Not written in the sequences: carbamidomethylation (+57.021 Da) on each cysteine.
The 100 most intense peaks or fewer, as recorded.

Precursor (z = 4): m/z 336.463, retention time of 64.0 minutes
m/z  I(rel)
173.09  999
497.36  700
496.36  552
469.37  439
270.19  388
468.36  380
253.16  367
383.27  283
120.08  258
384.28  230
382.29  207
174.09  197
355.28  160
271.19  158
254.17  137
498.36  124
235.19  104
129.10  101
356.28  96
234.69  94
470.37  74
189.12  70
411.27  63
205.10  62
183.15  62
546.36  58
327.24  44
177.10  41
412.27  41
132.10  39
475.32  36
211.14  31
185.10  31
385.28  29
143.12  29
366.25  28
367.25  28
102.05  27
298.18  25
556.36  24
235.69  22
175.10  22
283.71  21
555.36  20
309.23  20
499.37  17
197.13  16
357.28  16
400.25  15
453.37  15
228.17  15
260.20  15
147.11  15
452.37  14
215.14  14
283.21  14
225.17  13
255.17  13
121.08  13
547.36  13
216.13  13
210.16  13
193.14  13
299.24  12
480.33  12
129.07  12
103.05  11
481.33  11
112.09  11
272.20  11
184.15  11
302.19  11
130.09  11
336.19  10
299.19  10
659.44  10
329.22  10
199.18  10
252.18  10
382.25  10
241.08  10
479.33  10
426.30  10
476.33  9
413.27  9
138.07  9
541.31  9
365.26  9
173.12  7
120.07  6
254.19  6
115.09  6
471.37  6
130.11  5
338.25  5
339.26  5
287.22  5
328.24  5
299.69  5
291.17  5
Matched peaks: 147.11 y_1 +K, 260.20 y_2 +L, 475.32 y_4 +SK, 546.36 y_5 +A, 659.44 y_6 +I, 228.17 b_2 +KV, 327.24 b_3 +V, 426.30 b_4 +V, 129.10 y_1-H2O, 130.09 y_1-NH3, 210.16 b_2-H2O, 211.14 b_2-NH3, 309.23 b_3-H2O, 299.24 a_3, 102.05 imm(E), 130.11 y_1-H2O iso1, 328.24 b_3 iso1, 476.33 y_4 iso1, 547.36 y_5 iso1
Putative IDs:
1) KVVVEEIASKLK (prob. 0.90)
Molecular formula: C61H111N15O18; Calculated mass: 1341.8232 Da; Backbone bonds with an ion: 8 of 11; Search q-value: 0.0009; Protein: Large ribosomal subunit protein uL10 (rplJ, P42923); Residues: 9-20; Protein's organism: Bacillus subtilis; Order not shown by the fragments: K1-V2, S9-K10

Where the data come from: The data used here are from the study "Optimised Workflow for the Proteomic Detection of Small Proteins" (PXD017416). Organism(s): Bacillus subtilis subsp. subtilis str. 168. Experimental condition: strain: 168 trp+; material: cells (intracellular proteins); extract: Lys-C digest; method: Q Exactive, HCD. Fragmented by HCD.